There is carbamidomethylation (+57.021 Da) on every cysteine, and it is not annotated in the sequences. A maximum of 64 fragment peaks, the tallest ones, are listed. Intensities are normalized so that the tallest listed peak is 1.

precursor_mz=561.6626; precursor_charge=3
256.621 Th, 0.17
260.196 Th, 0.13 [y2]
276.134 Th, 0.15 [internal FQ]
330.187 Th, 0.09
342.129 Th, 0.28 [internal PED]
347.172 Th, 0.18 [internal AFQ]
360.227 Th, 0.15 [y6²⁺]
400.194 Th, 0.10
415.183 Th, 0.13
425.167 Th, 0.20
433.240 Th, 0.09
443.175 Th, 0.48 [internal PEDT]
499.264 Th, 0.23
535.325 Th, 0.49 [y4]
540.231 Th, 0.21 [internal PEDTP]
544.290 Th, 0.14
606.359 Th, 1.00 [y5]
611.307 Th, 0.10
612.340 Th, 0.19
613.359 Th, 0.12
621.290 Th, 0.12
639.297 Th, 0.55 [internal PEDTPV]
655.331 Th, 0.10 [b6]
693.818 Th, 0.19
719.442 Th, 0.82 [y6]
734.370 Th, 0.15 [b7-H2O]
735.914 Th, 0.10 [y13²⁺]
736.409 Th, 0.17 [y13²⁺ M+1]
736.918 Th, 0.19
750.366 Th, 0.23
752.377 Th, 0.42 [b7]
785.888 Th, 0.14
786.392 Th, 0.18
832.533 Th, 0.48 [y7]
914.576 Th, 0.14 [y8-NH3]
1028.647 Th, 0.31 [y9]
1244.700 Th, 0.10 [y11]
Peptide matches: {"LVPEDTPVLLAFQLK": 0.99}
Elemental formula: C80H131N17O22; Calculated mass: 1681.9655 Da; Mass error: +0.3 ppm; Share of listed intensity explained: 71%; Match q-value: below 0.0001; Source protein: Uncharacterized protein (MXAN_0584, Q1DES1); Protein positions: 343-357; Precursor neutral mass: 1681.966 Da; Order taken from the database: L1-V2, P3-E4, D5-T6, F12-Q13, L14-K15

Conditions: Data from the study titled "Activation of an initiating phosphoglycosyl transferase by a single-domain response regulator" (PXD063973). The specimen is from Myxococcus xanthus DK 1622. Sample conditions: strain: DK1622 background; material: cells. The protease used was trypsin. Note that the data were acquired on Orbitrap Exploris 480 with HCD fragmentation.